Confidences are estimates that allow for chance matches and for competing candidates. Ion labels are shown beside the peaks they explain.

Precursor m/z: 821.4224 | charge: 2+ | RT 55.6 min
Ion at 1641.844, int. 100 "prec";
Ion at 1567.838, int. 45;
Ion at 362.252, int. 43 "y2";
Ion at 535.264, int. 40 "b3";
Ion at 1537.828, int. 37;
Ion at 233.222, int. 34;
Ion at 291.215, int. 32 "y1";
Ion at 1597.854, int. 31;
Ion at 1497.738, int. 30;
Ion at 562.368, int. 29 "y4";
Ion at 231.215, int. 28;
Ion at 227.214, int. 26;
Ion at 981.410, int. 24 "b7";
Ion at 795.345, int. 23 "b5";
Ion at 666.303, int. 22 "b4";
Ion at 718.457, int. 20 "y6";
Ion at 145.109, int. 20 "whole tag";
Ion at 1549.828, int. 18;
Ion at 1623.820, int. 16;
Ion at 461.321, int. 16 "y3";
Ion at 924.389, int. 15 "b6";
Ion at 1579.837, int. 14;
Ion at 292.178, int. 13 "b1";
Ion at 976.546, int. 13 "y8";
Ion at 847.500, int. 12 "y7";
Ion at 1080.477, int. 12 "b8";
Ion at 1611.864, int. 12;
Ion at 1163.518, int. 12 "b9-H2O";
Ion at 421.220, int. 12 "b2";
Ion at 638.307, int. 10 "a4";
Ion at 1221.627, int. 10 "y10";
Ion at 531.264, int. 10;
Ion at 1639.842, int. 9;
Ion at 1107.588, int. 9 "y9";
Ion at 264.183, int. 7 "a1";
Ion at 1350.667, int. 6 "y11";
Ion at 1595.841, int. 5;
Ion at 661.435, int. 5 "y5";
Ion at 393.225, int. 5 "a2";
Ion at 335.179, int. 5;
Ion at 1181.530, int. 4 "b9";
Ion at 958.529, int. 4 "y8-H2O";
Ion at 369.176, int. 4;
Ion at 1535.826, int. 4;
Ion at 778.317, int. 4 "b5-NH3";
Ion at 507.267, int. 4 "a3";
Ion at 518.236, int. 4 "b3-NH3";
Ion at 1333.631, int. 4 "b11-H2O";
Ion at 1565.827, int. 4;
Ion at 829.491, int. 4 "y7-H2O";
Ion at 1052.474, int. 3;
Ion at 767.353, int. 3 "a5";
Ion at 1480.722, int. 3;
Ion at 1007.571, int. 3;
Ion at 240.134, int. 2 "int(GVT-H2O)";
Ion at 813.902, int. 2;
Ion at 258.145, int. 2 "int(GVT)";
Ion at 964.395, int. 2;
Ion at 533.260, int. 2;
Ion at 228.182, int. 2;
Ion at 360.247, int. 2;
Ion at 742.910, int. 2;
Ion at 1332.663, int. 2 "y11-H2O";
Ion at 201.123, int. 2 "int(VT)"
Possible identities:
#1 [+144.1021]-FENMEEGVTVAK[+144.1021] (prob. 99%)
Formula: C66[13C]6H116N16[15N]2O23S
Calculated monoisotopic mass: 1640.8323 Da
Precursor error: -1.3 ppm
Bonds covered: 11 of 11
Organism: Neisseria gonorrhoeae
Observed mass: 1640.830 Da

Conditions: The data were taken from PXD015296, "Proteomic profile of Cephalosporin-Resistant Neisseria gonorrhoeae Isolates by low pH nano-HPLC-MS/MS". Species of origin: Neisseria gonorrhoeae. The study compares the whole-cell proteomes of three extended-spectrum cephalosporin-resistant Neisseria gonorrhoeae clinical isolates with the susceptible reference strain ATCC 49226 to explore resistance mechanisms. All four strains were labelled with iTRAQ 4plex, mixed, and fractionated by high-pH reversed-phase chromatography before low-pH nano-LC-MS/MS. The enzyme used for digestion was trypsin. The data come from Q Exactive.